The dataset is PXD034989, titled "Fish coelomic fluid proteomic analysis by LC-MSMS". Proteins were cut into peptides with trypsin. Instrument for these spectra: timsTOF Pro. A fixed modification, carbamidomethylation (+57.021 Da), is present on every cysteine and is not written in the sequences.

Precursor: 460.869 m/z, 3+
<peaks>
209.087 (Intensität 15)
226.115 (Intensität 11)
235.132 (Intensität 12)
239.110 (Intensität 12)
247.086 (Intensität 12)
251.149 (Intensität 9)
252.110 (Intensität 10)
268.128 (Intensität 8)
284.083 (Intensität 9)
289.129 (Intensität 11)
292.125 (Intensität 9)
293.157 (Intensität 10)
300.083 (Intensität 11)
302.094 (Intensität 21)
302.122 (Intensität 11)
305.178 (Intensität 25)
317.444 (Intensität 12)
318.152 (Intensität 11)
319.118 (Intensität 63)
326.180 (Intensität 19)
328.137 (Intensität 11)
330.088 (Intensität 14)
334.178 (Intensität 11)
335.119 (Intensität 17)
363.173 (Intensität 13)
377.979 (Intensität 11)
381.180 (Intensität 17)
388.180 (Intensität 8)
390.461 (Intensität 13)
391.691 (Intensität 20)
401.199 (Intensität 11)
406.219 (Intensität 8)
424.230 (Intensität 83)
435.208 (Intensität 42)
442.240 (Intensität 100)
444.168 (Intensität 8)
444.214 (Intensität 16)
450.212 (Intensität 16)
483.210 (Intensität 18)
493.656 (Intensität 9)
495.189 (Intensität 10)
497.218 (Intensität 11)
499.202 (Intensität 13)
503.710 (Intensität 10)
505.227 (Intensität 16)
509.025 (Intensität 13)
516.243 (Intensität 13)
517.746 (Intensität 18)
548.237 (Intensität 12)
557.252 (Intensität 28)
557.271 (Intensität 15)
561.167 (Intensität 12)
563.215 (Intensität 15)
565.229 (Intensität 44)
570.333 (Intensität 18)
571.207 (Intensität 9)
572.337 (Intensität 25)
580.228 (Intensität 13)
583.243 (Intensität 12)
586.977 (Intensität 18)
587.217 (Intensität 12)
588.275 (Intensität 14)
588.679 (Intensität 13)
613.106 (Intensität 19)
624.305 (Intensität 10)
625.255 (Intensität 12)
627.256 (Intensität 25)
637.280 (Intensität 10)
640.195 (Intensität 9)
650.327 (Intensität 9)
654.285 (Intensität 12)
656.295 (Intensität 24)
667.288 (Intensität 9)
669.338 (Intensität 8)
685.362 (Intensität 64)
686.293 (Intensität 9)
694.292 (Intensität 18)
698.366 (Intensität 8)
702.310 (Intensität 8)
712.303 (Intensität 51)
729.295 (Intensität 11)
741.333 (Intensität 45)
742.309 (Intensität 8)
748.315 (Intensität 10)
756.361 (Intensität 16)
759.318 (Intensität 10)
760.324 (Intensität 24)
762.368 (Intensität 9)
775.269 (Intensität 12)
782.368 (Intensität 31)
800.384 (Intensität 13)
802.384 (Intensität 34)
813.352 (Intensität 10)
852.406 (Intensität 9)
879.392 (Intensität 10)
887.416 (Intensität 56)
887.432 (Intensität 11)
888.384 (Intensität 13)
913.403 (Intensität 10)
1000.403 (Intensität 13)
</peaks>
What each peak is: y3+ +TGK 305.178, y4+ +H 442.240, y5+ +K 570.333, y6+ +D 685.362, y7+ +D 800.384, y8+ +S 887.416, y8++ 444.214, y9++ +F 517.746, y4-H2O+ 424.230, y6-H2O++ 334.178, y7-H2O+ 782.368, y7-H2O++ 391.691, y8-H2O++ 435.208, b4-H2O+ 563.215, b9-H2O++ 580.228, a2+ 319.118
Best hit: CWFSDDKHTGK, 0.99
Modifications: only the fixed ones; Elemental formula: C60H85N17O19S; Calculated mass: 1379.5928 Da; Share of listed intensity explained: 33%; Backbone bonds with an ion: 7 of 10; Precursor neutral mass: 1379.585 Da; Residues the ladder does not order: C1-W2, T9-K11